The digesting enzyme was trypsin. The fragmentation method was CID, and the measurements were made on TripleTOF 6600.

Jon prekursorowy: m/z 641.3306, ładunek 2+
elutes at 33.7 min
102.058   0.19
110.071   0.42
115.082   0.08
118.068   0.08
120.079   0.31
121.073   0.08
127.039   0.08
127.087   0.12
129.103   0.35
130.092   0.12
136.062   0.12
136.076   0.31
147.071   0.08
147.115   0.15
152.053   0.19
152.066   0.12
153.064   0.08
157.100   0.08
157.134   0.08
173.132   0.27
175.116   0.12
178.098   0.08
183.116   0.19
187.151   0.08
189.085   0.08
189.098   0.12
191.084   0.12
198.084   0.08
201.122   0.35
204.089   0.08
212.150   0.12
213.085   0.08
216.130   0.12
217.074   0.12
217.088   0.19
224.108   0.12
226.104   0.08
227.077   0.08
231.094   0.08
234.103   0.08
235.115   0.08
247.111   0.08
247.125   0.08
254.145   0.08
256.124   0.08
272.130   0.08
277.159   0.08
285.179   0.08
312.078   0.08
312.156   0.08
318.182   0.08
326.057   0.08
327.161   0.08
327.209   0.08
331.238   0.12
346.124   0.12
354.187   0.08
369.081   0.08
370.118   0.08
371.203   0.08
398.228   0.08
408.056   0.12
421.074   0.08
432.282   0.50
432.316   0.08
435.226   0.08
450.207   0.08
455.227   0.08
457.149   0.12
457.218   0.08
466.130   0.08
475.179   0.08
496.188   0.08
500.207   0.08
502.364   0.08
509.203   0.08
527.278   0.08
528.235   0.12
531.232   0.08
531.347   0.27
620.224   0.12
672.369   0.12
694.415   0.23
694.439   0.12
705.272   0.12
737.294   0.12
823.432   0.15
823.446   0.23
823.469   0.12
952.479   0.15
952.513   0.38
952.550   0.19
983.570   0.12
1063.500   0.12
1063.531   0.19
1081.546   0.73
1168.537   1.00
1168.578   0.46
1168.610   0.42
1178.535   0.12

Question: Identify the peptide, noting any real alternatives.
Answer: ISEEEYVTAIK
Match confidence: 99%

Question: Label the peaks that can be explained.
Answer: y1-H2O+ 129.103 | imm. Y 136.076 | y1+ 147.115 | a2+ 173.132 | b2-H2O+ 183.116 | b2+ 201.122 | b3-H2O+ 312.156 | y3+ 331.238 | internal SEE 346.124 | y4+ 432.282 | internal YVTA 435.226 | y5+ 531.347 | y6+ 694.415 | y7+ 823.446 | y8+ 952.513 | y9-H2O+ 1063.531 | y9+ 1081.546 | y10+ 1168.578

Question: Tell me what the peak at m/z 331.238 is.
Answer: Ion: y3+. m/z: 331.238. Corresponds to the last 3 residues (AIK), charge 1+.

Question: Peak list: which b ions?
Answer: b2.

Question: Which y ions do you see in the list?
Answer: y1, y3, y4, y5, y6, y7, y8, y9 and y10.

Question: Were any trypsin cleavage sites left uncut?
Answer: No missed cleavages.